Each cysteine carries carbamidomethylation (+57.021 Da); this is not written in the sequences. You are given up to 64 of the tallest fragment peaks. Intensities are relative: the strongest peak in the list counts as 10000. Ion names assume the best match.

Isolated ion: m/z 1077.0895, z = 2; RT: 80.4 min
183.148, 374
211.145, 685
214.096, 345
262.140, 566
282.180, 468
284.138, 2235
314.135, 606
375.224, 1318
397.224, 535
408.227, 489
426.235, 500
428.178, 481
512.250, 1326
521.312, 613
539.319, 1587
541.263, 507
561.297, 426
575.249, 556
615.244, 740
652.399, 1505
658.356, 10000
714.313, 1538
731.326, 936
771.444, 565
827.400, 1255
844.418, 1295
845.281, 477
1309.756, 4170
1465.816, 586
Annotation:
* 262.140 = y2
* 375.224 = y3
* 658.356 = y5
* 771.444 = y6
* 1309.756 = y12
* 211.145 = b2
* 541.263 = b5
* 844.418 = b8
* 827.400 = b8-NH3
* 183.148 = a2
* 282.180 = internal PLA
* 284.138 = internal PW
* 314.135 = internal PTD
* 397.224 = internal IPW
* 426.235 = internal PLAGS
* 428.178 = internal PTDN
* 512.250 = internal PWID
* 539.319 = internal PLAGSL
* 575.249 = internal PTDNF
Proposed sequence: LPTDNFGVPLAGSLIPWIDK (confidence 90%)
PTMs: none; Molecular formula: C102H157N23O28; Theoretical neutral mass: 2152.1568 Da; Precursor error: +3.5 ppm; Backbone bonds with an ion: 7 of 19; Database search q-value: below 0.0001; Precursor neutral mass: 2152.164 Da; Order not shown by the fragments: L1-P2, T3-N5, F6-V8, P9-L14, P16-W17, D19-K20

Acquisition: The digesting enzyme was trypsin. MS/MS on Q Exactive HF, fragmentation by HCD.